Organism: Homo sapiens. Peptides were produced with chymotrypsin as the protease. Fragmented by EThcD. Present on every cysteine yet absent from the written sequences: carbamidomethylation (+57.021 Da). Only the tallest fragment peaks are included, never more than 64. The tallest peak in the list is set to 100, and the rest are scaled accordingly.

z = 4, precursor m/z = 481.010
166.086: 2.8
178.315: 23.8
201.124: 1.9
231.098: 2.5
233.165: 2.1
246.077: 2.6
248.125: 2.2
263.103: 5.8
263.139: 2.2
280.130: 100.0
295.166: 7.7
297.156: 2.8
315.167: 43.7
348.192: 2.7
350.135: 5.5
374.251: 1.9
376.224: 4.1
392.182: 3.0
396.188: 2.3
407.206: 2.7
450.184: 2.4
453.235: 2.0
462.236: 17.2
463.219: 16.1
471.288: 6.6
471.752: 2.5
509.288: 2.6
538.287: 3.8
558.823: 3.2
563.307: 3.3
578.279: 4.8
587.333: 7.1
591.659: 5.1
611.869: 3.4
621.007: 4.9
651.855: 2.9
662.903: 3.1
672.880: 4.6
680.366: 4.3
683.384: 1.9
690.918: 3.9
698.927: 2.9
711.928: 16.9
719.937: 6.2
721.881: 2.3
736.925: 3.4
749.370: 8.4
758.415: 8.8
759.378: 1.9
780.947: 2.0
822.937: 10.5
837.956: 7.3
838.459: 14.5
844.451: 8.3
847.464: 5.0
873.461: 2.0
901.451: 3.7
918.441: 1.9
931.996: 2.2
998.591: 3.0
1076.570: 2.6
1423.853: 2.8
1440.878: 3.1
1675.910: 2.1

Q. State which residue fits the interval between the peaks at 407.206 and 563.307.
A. The residue matching the gap of 156.101 is arginine (R), residue mass 156.101.

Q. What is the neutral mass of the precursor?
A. The expression (m/z − 1.00728) × 4 evaluates to 1920.011 Da.

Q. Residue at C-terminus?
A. Phenylalanine, written F.

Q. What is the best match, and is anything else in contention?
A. TEDSKRIAVVGEGREKF, very high, 99%

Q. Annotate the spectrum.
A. 166.086: y1 | 407.206: z3 | 563.307: z4 | 749.370: z6 | 453.235: z8(2+) | 538.287: z10(2+) | 672.880: z12(2+) | 736.925: z13(2+) | 837.956: z15(2+) | 231.098: b2 | 248.125: c2 | 450.184: c4 | 578.279: c5 | 847.464: c7 | 509.288: c9(2+) | 558.823: c10(2+) | 587.333: c11(2+) | 651.855: c12(2+) | 680.366: c13(2+) | 758.415: c14(2+) | 822.937: c15(2+) | 591.659: c16(3+) | 1076.570: z10+1 | 1675.910: z15+1 | 838.459: z15(2+) M+1